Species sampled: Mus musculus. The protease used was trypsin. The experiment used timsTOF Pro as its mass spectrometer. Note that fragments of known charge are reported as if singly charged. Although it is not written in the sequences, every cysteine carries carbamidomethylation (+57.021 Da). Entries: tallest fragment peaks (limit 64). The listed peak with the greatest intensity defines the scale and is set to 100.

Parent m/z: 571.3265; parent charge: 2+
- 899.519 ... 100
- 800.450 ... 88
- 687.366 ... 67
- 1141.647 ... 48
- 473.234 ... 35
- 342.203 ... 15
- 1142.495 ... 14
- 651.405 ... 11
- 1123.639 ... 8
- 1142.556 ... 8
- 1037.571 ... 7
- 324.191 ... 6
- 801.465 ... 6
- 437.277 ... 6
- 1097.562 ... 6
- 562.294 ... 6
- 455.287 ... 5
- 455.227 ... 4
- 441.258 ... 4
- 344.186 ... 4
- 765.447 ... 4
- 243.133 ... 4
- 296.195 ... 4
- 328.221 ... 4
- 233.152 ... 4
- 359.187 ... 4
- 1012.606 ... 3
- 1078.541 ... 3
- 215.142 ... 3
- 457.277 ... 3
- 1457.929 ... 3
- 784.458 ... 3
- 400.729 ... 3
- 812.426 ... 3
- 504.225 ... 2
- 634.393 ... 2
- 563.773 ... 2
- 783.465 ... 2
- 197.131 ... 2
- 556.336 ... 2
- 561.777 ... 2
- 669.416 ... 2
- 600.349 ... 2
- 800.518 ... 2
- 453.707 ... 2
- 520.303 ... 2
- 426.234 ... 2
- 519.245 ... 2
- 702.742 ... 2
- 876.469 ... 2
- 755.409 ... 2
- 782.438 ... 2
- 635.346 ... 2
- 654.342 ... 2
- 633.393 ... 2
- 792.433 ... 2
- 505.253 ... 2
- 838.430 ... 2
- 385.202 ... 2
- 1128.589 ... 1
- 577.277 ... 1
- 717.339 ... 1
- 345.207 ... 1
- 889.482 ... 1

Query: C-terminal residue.
Lysine, symbol K.

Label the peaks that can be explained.
y4 at 473.23, y5 at 687.37, y5(2+) at 344.19, y6 at 800.45, y6(2+) at 400.73, y7 at 899.52, y8 at 1012.61, b2 at 243.13, b3 at 342.20, b4 at 455.29, b5 at 669.42, b6 at 783.47, y4-H2O at 455.23, y6-H2O at 782.44, y7-H2O(2+) at 441.26, b3-H2O at 324.19, b4-H2O at 437.28, b5-H2O at 651.41, b6-H2O at 765.45, a2 at 215.14, prec at 1141.65, internal LK[hydroxyisobutyryl] at 328.22, internal K[hydroxyisobutyryl]NP at 426.23

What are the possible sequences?
ELVLK[hydroxyisobutyryl]NPDK (prob. 0.90)